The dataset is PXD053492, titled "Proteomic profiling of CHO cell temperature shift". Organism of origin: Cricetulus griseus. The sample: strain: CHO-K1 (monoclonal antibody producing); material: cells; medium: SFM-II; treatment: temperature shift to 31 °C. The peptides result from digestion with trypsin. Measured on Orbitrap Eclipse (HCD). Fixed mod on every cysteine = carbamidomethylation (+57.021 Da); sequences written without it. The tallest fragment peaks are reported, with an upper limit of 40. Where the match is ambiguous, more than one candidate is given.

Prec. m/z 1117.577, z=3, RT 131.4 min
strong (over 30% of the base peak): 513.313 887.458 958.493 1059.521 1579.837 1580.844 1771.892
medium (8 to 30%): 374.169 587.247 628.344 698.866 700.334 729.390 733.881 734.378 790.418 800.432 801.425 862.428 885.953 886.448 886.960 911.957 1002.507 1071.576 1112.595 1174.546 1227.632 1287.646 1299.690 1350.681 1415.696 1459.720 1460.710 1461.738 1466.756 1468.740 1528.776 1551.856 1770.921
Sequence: ATEQLQTALRDPAALPTLCDLLASATDPQIR with an M+1 precursor - 30%
What each peak is:
| m/z | ion |
|---|---|
| 513.313 | y4 |
| 587.247 | internal PTLCD |
| 628.344 | y5 |
| 700.334 | internal PTLCDL |
| 729.390 | y6 |
| 733.881 | b14(2+) |
| 734.378 | b14(2+) 13C |
| 790.418 | b15(2+) |
| 800.432 | y7 |
| 885.953 | y16(2+) |
| 886.448 | y16(2+) 13C |
| 887.458 | y8 |
| 958.493 | y9 |
| 1071.576 | y10 |
| 1112.595 | b10 |
| 1227.632 | b11 |
| 1299.690 | y12 |
| 1459.720 | y13 |
| 1466.756 | b14 |
| 1579.837 | b15 |
| 1580.844 | b15 13C |
| 1770.921 | y16 |